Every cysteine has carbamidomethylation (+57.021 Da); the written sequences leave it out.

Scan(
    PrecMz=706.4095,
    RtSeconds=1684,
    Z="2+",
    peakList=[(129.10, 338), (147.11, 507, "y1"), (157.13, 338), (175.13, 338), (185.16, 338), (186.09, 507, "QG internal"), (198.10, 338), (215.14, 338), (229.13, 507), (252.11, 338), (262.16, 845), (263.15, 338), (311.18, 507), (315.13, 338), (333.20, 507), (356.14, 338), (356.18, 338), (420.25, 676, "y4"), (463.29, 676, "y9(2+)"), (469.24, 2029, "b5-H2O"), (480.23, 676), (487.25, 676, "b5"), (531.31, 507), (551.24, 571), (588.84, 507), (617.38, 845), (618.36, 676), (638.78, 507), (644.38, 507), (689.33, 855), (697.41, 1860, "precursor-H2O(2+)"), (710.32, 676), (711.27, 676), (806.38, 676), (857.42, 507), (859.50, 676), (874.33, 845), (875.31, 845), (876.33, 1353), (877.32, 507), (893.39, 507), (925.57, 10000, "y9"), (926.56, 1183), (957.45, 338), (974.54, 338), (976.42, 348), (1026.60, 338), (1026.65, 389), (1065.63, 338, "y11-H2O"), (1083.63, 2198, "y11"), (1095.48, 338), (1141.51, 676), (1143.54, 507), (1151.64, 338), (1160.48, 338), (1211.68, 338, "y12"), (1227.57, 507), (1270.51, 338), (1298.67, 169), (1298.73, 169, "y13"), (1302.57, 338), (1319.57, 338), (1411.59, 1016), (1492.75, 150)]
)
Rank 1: ISQGTPPLVVSSVK - 90%
Modified residues: none; Formula: C63H110N16O20; Precursor mass error: -2.7 ppm; Matched intensity: 43%; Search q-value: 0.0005; From protein: 1-phosphatidylinositol 4-kinase (CEY00_Acc07030, A0A2R6RHB4); Residues: 743-756; Taxon: Actinidia chinensis; Observed mass: 1410.804 Da

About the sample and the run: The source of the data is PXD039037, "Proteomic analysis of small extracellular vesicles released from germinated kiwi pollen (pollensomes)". Material from Actinidia chinensis was analysed. Experimental condition: material: extracellular vesicles from pollen; treatment: germinated pollen; medium: germination medium (10% sucrose, boric acid, calcium nitrate). Protease: trypsin. Data were collected on TripleTOF 6600.